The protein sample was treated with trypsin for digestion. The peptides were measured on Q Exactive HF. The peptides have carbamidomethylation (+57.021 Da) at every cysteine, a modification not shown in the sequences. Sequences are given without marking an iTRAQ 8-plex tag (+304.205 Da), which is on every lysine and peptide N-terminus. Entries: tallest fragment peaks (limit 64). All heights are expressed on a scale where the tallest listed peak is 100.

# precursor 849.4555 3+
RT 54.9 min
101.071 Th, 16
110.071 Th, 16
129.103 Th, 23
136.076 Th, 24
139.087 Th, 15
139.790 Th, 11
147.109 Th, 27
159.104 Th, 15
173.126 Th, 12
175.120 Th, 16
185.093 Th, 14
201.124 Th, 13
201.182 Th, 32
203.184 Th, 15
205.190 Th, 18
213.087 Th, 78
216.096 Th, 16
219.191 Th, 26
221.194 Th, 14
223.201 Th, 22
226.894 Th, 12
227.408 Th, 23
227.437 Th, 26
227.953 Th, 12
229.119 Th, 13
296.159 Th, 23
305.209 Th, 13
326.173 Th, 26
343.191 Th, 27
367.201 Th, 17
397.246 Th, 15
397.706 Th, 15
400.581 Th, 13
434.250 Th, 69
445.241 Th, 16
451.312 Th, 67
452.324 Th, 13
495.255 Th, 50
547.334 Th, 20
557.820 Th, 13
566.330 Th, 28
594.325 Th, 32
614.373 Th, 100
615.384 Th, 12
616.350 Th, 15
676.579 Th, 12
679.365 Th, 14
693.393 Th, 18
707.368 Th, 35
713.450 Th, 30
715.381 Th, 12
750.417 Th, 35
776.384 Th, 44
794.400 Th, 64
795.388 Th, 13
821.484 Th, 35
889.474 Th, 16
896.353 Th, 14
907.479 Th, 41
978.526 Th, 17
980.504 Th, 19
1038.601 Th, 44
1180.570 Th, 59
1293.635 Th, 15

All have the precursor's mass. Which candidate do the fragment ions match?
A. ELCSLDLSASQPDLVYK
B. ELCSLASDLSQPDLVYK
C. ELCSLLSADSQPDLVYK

ELCSLASDLSQPDLVYK, listed as B.

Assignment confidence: confident, 99%
Fragment ions: 451.312 [y1], 614.373 [y2], 713.450 [y3], 1038.601 [y6], 434.250 [b1], 547.334 [b2], 707.368 [b3], 794.400 [b4], 907.479 [b5], 978.526 [b6], 1180.570 [b8], 1293.635 [b9], 776.384 [b4-18], 889.474 [b5-18], 679.365 [a3], 101.071 [Q immonium], 136.076 [Y immonium], 305.209 [intact tag]